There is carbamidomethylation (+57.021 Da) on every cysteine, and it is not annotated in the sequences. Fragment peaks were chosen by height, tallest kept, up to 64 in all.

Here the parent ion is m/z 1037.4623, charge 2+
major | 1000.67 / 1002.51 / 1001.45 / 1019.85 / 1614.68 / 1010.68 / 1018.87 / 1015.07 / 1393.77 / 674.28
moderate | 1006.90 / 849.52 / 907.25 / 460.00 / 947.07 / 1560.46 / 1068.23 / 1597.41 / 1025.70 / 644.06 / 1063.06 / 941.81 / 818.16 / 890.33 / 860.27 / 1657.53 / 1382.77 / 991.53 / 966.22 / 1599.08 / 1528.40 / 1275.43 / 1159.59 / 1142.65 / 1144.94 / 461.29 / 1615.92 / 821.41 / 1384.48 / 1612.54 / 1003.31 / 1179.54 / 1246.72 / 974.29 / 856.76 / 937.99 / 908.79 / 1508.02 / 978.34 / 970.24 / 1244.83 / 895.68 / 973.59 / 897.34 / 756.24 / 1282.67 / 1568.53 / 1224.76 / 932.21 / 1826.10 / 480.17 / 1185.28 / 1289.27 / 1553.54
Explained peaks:
460.00 → y4
674.28 → y6 +DV
1179.54 → y11
1614.68 → b15
Proposed peptides: {"SFSLSDEESM[Oxidation]ASIDVPSEK": "60%"}

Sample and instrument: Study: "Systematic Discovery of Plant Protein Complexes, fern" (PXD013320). The sample originates from Ceratopteris richardii. Experimental condition: run type: fraction series; material: frond extract; extract: native extract, size exclusion chromatography. Protease for the digest: trypsin. Source instrument: Orbitrap Fusion. MS2 resolution: low (0.5 m/z tolerance).